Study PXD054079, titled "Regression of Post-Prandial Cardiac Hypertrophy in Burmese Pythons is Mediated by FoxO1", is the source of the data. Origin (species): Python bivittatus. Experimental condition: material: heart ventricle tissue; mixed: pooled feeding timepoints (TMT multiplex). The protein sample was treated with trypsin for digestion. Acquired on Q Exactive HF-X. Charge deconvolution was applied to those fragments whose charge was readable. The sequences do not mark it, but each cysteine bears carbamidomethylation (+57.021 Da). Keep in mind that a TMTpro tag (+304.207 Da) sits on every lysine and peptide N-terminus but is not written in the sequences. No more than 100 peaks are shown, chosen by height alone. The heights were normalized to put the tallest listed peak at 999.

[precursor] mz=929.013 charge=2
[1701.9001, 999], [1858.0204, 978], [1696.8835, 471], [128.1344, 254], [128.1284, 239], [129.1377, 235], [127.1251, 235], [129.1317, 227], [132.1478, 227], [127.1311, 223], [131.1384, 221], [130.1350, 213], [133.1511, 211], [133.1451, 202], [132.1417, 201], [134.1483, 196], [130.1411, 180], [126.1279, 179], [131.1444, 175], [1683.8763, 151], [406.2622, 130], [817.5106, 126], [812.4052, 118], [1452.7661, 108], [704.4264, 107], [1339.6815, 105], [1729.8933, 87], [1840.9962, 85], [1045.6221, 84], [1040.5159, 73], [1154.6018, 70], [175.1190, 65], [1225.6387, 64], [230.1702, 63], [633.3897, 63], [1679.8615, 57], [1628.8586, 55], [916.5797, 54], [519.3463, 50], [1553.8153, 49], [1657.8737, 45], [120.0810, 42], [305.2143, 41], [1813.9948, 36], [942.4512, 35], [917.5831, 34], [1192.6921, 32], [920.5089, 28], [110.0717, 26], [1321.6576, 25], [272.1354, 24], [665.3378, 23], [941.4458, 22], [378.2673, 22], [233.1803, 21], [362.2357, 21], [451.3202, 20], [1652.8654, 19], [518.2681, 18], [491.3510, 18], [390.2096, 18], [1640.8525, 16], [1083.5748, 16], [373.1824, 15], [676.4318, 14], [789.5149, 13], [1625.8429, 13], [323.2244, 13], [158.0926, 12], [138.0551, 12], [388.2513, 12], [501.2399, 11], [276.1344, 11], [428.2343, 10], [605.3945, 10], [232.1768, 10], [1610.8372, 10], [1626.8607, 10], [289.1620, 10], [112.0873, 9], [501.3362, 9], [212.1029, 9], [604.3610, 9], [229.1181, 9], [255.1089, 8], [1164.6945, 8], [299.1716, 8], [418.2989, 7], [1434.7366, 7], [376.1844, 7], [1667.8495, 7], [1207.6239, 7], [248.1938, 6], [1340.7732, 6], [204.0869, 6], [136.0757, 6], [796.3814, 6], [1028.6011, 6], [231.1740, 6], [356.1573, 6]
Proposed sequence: TINALVEFFQTNR - 99%
Mods: only the fixed ones
Formula: C78[13C]7H134N20[15N]2O24
Share of listed intensity explained: 56%
Backbone bonds with an ion: 12 of 12
From protein: Vacuolar protein sorting-associated protein 13C (VPS13C, A0A9F5N3C1)
Position in protein: 141-153
Labelled peaks: Imm-R-NH3 at 112.0873; Imm-F at 120.0810; reporter at 126.1279; reporter at 127.1251; reporter at 127.1311; reporter at 128.1284; reporter at 128.1344; reporter at 129.1317; reporter at 129.1377; reporter at 130.1350; reporter at 130.1411; reporter at 131.1384; reporter at 131.1444; reporter at 132.1417; reporter at 132.1478; reporter at 133.1451; reporter at 133.1511; reporter at 134.1483; y1-NH3 at 158.0926; y1 at 175.1190; y2-NH3 at 272.1354; y2 at 289.1620; int. INA at 299.1716; intact tag at 305.2143; y3-NH3 at 373.1824; int. VEF at 376.1844; a1 at 378.2673; y3 at 390.2096; b1 at 406.2622; a2 at 491.3510; y4-NH3 at 501.2399; b2-H2O at 501.3362; y4 at 518.2681; b2 at 519.3463; a3 at 605.3945; b3 at 633.3897; y5 at 665.3378; a4 at 676.4318; b4 at 704.4264; a5 at 789.5149; y6 at 812.4052; b5 at 817.5106; b6 at 916.5797; b6 isotope at 917.5831; precursor-NH3 2+ at 920.5089; y7 at 941.4458; b7-NH3 at 1028.6011; y8 at 1040.5159; b7 at 1045.6221; a8 at 1164.6945; b8 at 1192.6921; y11-NH3 at 1321.6576; y12-NH3 at 1434.7366